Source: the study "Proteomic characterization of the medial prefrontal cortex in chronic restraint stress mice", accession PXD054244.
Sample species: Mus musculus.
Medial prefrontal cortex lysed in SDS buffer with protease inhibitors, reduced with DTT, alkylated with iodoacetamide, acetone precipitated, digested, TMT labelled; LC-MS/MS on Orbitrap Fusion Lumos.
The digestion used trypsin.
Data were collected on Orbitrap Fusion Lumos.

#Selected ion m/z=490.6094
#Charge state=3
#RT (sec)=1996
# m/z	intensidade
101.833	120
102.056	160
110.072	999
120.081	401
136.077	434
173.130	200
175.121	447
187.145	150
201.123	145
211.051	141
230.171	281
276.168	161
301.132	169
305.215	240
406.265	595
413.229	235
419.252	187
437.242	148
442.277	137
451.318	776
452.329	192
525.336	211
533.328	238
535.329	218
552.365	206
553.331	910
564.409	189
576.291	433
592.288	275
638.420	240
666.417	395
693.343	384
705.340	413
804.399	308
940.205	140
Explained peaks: 175.121 y1 +R | 276.168 y2 +T | 413.229 y3 +H | 576.291 y4 +Y | 705.340 y5 +E | 804.399 y6 +V | 406.265 b1 +(+304.21)-T | 553.331 b2 +F | 666.417 b3 +L | 535.329 b2-18 | 525.336 a2 | 638.420 a3 | 301.132 int. YH | 102.056 imm E | 110.072 imm H | 120.081 imm F | 136.077 imm Y | 305.215 whole tag
Best candidate: (+304.21)-TFLVEYHTR, 0.99
Elemental formula: C62[13C]7H105N15[15N]2O18
Monoisotopic mass: 1468.7999 Da
Share of listed intensity explained: 64%
Cleavages seen: 8 of 8
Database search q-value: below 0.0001
Protein match: Sorting nexin-32 (Snx32, Q80ZJ7)
Position in protein: 213-221
Taxon: Mus musculus
Measured neutral mass: 1468.806 Da